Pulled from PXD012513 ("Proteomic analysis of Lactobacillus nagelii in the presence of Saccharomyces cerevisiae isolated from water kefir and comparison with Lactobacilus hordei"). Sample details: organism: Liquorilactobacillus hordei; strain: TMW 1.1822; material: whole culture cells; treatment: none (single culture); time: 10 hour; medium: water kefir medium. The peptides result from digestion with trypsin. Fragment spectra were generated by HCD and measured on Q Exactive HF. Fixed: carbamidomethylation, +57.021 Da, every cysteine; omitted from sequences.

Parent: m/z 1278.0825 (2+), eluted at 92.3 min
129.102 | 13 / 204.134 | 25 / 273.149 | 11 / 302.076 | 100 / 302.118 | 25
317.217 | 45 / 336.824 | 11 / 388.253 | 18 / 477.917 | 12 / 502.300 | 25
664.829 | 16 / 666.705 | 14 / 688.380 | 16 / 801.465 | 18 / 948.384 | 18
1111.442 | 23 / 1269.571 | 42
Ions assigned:
ion	m/z
y1-H2O	129.102
y2	204.134
y3	317.217
y4	388.253
y5	502.300
y6	688.380
y7	801.465
b7	948.384
b8	1111.442
precursor-NH3(2+)	1269.571
Peptide: NYFEEHQYNNATGADLWNALGK
Estimated probability: 0.90
Also possible: n/a
Mods: none
Formula: C114H159N31O37
Precursor error: -0.3 ppm
Explained intensity: 56%
Backbone bonds with an ion: 8 of 21
Protein match: Aminopeptidase (BSQ49_00620, A0A3S6QR89)
Position in protein: 401-422
Taxon: Liquorilactobacillus hordei
Measured neutral mass: 2554.150 Da